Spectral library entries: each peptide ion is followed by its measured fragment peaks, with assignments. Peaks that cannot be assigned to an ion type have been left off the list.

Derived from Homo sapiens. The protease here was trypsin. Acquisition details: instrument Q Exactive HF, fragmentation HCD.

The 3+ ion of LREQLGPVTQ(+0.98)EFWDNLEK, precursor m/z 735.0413
159.092, 47 imm(W)
173.128, 15 internal VT-28
201.123, 26 internal VT
231.095, 18 internal TQ(+0.98)
503.285, 19 y4
527.292, 15 b4
618.312, 42 y5
640.379, 19 b5
697.399, 100 b6
804.390, 55 y6
865.529, 31 a8
893.523, 49 b8
951.457, 35 y7
976.549, 14 b9-18
994.554, 40 b9
1080.497, 27 y8
1123.610, 18 b10
1252.643, 15 b11
1310.597, 22 y10
Estimated confidence: 0.99

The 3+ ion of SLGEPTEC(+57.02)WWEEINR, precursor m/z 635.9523
159.092, 100 imm(W)
171.113, 16 internal LG
173.128, 76 a2
175.119, 22 y1
181.097, 23 internal PT-18
187.070, 10 internal GE
199.108, 17 internal PT
201.123, 31 b2
258.144, 22 b3
289.162, 15 y2
310.140, 14 internal EPT-18
328.149, 12 internal EPT
387.186, 9 b4
402.246, 25 y3
488.180, 13 internal PTEC(+57.02)
531.290, 52 y4
642.319, 11 y5-18
660.331, 92 y5
760.337, 8 y11^2
846.411, 70 y6
874.354, 9 b8
1032.489, 21 y7
1192.511, 11 y8
Estimated confidence: 0.99